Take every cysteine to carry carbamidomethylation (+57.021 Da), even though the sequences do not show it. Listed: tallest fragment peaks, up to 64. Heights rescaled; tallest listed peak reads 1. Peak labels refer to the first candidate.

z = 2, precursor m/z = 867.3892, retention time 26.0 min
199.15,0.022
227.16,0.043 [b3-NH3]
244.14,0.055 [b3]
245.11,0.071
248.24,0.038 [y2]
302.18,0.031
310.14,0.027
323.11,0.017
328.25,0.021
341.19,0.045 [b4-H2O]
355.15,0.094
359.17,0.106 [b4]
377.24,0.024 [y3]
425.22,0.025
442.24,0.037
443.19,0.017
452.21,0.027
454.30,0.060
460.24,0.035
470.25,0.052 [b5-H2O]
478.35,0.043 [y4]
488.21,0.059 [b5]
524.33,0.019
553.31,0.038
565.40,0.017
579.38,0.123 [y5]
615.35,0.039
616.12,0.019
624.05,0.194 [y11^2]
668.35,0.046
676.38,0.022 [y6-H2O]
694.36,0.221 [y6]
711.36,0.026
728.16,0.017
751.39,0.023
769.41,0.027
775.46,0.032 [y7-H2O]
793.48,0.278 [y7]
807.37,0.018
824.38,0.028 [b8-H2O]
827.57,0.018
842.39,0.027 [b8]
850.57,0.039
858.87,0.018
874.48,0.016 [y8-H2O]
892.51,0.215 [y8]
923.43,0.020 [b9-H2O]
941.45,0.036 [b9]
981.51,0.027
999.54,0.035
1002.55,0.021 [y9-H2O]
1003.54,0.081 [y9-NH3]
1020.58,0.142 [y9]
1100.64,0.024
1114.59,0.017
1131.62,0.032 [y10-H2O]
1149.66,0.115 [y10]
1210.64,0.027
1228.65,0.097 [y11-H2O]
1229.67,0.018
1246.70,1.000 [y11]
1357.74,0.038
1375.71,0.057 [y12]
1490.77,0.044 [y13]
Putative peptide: GGEDEPEQVVDTTETK, almost certain
Mass error: -0.0 ppm | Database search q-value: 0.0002 | Residues the ladder does not order: G1-E3, T15-K16

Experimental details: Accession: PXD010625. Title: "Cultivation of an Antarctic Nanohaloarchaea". Sample conditions: run type: fraction series; organism: Candidatus Nanohaloarchaeum antarcticus with Halorubrum lacusprofundi (enrichment co-culture); material: cells (whole cell protein extract); extract: SDS-PAGE gel slice, in-gel trypsin digest; fraction: gel slice 52-95 kDa. Digest: trypsin. Analysis was carried out on Orbitrap Fusion Lumos. The fragment scans are low resolution (about ±0.5 m/z).